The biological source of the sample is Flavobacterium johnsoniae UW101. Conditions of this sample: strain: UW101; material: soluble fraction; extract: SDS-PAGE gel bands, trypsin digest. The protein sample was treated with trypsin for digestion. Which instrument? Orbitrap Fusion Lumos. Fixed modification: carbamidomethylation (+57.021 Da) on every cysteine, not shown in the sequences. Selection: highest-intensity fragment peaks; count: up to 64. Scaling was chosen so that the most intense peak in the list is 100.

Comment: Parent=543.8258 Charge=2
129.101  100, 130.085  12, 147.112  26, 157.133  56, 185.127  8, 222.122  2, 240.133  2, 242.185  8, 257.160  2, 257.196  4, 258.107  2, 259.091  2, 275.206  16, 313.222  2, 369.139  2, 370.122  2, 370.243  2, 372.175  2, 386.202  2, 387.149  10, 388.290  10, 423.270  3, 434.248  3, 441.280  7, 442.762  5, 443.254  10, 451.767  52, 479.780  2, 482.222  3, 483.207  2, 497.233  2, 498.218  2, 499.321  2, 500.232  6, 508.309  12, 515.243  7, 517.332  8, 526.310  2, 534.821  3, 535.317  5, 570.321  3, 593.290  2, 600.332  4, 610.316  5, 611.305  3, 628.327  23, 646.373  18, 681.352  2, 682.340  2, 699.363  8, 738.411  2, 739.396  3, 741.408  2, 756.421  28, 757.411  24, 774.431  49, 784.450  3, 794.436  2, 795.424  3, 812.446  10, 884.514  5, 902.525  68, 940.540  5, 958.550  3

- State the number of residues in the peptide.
  It contains 9 residues.

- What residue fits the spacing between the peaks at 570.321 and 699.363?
  Taking the difference yields 129.042, in agreement with glutamate (E), residue mass 129.043.

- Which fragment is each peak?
  y1 = 147.112, y2 = 275.206, y3 = 388.290, y4 = 517.332, y5 = 646.373, y6 = 774.431, y7 = 902.525, y7 2+ = 451.767, y8 2+ = 508.309, b2 = 185.127, b3 = 313.222, b4 = 441.280, b5 = 570.321, b6 = 699.363, b7 = 812.446, b8 = 940.540, y1-H2O = 129.101, y1-NH3 = 130.085, y2-H2O = 257.196, y4-H2O = 499.321, y6-H2O = 756.421, y6-NH3 = 757.411, y7-H2O = 884.514, y7-H2O 2+ = 442.762, y7-NH3 2+ = 443.254, b4-H2O = 423.270, b6-H2O = 681.352, b6-NH3 = 682.340, b7-H2O = 794.436, b7-NH3 = 795.424, a2 = 157.133, a7 = 784.450, precursor-H2O 2+ = 534.821, precursor-NH3 2+ = 535.317, internal IK = 242.185, internal KQ = 257.160, internal QE = 258.107, internal EE = 259.091, internal QEE-H2O = 369.139, internal IKQ = 370.243, internal EEI = 372.175, internal KQE = 386.202, internal QEE = 387.149, internal QEEI = 500.232, internal KQEE = 515.243

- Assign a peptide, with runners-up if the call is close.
  AIKQEEIKK
Assignment confidence: 0.99

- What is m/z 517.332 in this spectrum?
  Ion y4 is the peak at m/z 517.332: the last 4 residues (EIKK), charge 1+.

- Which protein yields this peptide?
  Trigger factor, N-terminal domain protein (Fjoh_1701, A5FJ86), residues 61 to 69.

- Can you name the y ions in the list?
  y1, y2, y3, y4, y5, y6, y7 and y8.